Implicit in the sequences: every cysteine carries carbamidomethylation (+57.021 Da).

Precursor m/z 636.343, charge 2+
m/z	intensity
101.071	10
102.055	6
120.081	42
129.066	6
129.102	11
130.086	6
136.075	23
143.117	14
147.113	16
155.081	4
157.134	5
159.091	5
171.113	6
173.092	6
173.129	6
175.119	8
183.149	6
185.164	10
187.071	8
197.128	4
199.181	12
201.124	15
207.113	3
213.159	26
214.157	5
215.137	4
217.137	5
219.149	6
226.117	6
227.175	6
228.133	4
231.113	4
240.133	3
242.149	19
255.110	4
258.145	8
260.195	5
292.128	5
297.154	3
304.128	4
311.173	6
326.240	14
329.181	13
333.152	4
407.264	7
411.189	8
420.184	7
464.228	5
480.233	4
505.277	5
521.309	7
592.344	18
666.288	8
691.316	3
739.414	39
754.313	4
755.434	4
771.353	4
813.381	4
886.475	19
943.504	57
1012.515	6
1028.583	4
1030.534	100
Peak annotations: 101.071 is a2+; 120.081 is imm. F; 129.066 is b2+; 129.102 is y1-H2O+; 130.086 is y1-NH3+; 143.117 is int(GI-CO); 147.113 is y1+; 171.113 is int(GI); 173.129 is int(IS-CO); 201.124 is int(IS); 214.157 is a3+; 240.133 is int(GIS-H2O); 242.149 is b3+; 258.145 is int(GIS); 260.195 is y2+; 292.128 is int(SGF); 311.173 is b4-H2O+; 329.181 is b4+; 333.152 is int(FAN); 407.264 is y3+; 521.309 is y4+; 592.344 is y5+; 739.414 is y6+; 886.475 is y7+; 943.504 is y8+; 1012.515 is y9-H2O+; 1030.534 is y9+
Assignment: AGISGFFANFLK [very strong]
Theoretical neutral mass: 1270.6710 Da
Explained intensity: 65%
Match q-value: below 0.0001
Measured neutral mass: 1270.671 Da

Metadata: Protease for the digest: trypsin. The fragmentation method was HCD, and the measurements were made on Orbitrap Exploris 480.